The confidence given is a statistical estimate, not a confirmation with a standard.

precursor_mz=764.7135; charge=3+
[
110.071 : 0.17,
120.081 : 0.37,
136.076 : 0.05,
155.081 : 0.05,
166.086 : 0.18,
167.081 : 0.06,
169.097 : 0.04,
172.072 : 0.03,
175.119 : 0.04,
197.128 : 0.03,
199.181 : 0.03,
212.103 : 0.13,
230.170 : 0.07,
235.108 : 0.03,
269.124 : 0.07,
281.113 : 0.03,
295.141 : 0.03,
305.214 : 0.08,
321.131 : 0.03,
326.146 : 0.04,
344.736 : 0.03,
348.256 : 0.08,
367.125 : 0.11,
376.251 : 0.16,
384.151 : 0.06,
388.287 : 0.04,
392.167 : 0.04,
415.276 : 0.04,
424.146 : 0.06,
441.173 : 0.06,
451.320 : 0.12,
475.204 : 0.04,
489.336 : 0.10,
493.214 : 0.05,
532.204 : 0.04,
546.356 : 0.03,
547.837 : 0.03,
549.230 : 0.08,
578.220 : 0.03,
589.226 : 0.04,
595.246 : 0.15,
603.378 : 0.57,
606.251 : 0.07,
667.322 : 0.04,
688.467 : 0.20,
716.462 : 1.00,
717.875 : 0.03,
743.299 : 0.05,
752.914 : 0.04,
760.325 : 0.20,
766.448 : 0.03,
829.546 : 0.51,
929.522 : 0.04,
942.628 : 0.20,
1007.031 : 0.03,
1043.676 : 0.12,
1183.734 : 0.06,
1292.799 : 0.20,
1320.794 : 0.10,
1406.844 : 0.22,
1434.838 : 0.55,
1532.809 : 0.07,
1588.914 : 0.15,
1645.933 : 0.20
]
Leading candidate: (+304.21)-ALNILQS(+79.97)T(+79.97)NM(+15.99)AFGK(+304.21) - probable
Modified residues: a TMTpro tag on the N-terminus, phosphorylation on S7, phosphorylation on T8, oxidation on M10 and a TMTpro tag on K14; Molecular formula: C82[13C]14H162N20[15N]4O33P2S; Precursor error: -4.2 ppm; Explained intensity: 42%; Cleavages seen: 6 of 13; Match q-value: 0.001; Protein's organism: Rattus norvegicus; Observed mass: 2291.119 Da; Order not shown by the fragments: Q6-G13
Labelled peaks:
[
110.071 : 0.17 = ?,
120.081 : 0.37 = imm. F,
136.076 : 0.05 = ?,
155.081 : 0.05 = ?,
166.086 : 0.18 = ?,
167.081 : 0.06 = ?,
169.097 : 0.04 = ?,
172.072 : 0.03 = ?,
175.119 : 0.04 = ?,
197.128 : 0.03 = ?,
199.181 : 0.03 = ?,
212.103 : 0.13 = ?,
230.170 : 0.07 = ?,
235.108 : 0.03 = ?,
269.124 : 0.07 = ?,
281.113 : 0.03 = ?,
295.141 : 0.03 = ?,
305.214 : 0.08 = cleaved tag,
321.131 : 0.03 = ?,
326.146 : 0.04 = ?,
344.736 : 0.03 = ?,
348.256 : 0.08 = a1+,
367.125 : 0.11 = ?,
376.251 : 0.16 = b1+,
384.151 : 0.06 = ?,
388.287 : 0.04 = ?,
392.167 : 0.04 = ?,
415.276 : 0.04 = ?,
424.146 : 0.06 = ?,
441.173 : 0.06 = ?,
451.320 : 0.12 = y1+,
475.204 : 0.04 = ?,
489.336 : 0.10 = b2+,
493.214 : 0.05 = ?,
532.204 : 0.04 = ?,
546.356 : 0.03 = ?,
547.837 : 0.03 = ?,
549.230 : 0.08 = ?,
578.220 : 0.03 = ?,
589.226 : 0.04 = ?,
595.246 : 0.15 = ?,
603.378 : 0.57 = b3+,
606.251 : 0.07 = ?,
667.322 : 0.04 = ?,
688.467 : 0.20 = a4+,
716.462 : 1.00 = b4+,
717.875 : 0.03 = ?,
743.299 : 0.05 = ?,
752.914 : 0.04 = ?,
760.325 : 0.20 = ?,
766.448 : 0.03 = ?,
829.546 : 0.51 = b5+,
929.522 : 0.04 = ?,
942.628 : 0.20 = ?,
1007.031 : 0.03 = ?,
1043.676 : 0.12 = ?,
1183.734 : 0.06 = ?,
1292.799 : 0.20 = ?,
1320.794 : 0.10 = ?,
1406.844 : 0.22 = ?,
1434.838 : 0.55 = ?,
1532.809 : 0.07 = ?,
1588.914 : 0.15 = ?,
1645.933 : 0.20 = ?
]

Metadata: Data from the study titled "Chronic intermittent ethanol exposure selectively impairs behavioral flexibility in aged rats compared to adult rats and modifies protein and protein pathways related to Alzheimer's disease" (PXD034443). Sample origin: Rattus norvegicus. Sample details: material: hippocampus; time: aged (70 weeks old at start); extract: phosphopeptide enrichment; tmt mix: ethanol gavage and water gavage rats; fraction: 5. Digestion enzyme: trypsin. The data come from Q Exactive HF.